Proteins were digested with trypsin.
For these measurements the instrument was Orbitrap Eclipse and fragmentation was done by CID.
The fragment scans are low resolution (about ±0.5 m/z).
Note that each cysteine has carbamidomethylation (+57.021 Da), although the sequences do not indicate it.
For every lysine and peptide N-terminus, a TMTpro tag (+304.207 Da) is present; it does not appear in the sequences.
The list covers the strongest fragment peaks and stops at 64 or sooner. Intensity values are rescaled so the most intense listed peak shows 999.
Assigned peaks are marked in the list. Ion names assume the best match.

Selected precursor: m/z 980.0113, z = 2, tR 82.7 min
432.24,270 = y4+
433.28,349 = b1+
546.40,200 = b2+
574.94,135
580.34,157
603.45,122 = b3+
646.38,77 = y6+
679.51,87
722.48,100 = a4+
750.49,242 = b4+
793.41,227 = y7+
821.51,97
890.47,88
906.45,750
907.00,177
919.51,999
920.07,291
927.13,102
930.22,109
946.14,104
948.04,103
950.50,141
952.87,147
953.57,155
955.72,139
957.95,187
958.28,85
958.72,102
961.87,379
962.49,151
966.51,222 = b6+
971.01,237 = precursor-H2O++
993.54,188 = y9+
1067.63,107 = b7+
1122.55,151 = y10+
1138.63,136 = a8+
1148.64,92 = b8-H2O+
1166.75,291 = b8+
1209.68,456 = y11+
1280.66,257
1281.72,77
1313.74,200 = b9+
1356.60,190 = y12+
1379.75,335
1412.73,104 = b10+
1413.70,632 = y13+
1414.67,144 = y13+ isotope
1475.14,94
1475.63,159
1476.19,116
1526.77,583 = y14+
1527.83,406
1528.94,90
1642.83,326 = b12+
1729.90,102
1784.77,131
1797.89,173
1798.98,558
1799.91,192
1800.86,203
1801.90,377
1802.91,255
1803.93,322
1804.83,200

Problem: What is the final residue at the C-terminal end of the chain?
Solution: Arginine (R).

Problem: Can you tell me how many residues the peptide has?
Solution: Number of residues: 15.

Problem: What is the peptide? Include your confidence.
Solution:
1. QLGFSETVFVDDAAR (confidence 0.99)